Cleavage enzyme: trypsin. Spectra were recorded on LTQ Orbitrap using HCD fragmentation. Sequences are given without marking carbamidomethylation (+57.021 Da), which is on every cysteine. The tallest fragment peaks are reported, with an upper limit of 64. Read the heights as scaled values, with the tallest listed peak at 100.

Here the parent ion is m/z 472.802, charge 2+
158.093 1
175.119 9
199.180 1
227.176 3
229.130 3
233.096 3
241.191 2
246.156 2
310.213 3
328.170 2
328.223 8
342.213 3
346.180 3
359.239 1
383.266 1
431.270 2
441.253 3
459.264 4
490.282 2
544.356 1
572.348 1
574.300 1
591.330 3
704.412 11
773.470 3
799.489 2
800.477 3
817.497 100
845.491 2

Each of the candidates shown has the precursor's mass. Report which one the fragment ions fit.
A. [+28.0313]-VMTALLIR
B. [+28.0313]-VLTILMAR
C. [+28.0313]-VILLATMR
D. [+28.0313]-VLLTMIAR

D ([+28.0313]-VLLTMIAR).

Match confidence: 90%
Labelled peaks: 158.093: y1-NH3, 175.119: y1, 199.180: internal LL-CO, 227.176: internal LL, 229.130: y2-NH3, 233.096: internal TM, 241.191: b2, 246.156: y2, 310.213: internal LLT-H2O, 328.170: internal LTM-H2O, 328.223: internal LLT, 342.213: y3-NH3, 346.180: internal LTM, 359.239: y3, 459.264: internal LLTM, 490.282: y4, 574.300: y5-NH3, 591.330: y5, 704.412: y6, 799.489: y7-H2O, 800.477: y7-NH3, 817.497: y7